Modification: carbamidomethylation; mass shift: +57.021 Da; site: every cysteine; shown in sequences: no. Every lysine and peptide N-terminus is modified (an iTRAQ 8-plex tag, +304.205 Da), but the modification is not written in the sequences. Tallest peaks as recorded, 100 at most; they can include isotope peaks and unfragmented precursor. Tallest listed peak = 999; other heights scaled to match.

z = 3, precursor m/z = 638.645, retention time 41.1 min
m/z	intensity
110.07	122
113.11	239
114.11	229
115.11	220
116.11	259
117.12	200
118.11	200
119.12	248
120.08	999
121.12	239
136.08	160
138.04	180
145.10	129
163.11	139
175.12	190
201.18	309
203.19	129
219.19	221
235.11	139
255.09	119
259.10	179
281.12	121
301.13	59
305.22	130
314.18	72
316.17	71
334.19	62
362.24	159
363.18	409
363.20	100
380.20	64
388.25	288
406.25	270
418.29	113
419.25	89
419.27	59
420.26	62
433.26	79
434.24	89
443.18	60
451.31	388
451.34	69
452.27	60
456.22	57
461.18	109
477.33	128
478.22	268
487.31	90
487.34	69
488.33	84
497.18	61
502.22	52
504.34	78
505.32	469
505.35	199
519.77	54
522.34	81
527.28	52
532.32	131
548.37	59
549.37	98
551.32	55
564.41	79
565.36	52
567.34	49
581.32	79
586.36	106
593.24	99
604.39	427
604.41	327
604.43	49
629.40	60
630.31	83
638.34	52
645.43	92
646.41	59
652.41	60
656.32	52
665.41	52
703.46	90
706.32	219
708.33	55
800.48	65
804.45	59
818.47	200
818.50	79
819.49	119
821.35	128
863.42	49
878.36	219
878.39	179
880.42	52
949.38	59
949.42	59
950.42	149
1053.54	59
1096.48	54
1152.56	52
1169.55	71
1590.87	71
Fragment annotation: 505.32 = b2, 604.39 = b3, 363.18 = y3, 406.25 = b1, 478.22 = y4, 116.11 = reporter, 119.12 = reporter, 113.11 = reporter, 114.11 = reporter, 115.11 = reporter, 706.32 = y6, 878.36 = y8, 117.12 = reporter, 118.11 = reporter, 175.12 = y1, 477.33 = a2, 821.35 = y7, 461.18 = y4-NH3, 593.24 = y5, 487.31 = b2-H2O, 703.46 = b4, 818.50 = b5, 800.48 = b5-H2O, 1096.48 = y10
Peptide call: TVVVDFAGDLDDGMR [confident, 99%]
PTMs: only the fixed ones
Molecular formula: C75[13C]7H132N21[15N]O28S
Calculated mass: 1912.9507 Da
Share of listed intensity explained: 36%
Cleavages seen: 12 of 14
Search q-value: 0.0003
Order taken from the database: F6-A7, G13-M14

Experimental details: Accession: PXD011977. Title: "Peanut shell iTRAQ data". In terms of species, the sample is from Arachis hypogaea. Sample conditions: run type: fraction series; material: shell; extract: high-pH reversed-phase peptide fraction; itraq channels: mixed treatment conditions. The digesting enzyme was trypsin. Instrument used: TripleTOF 5600.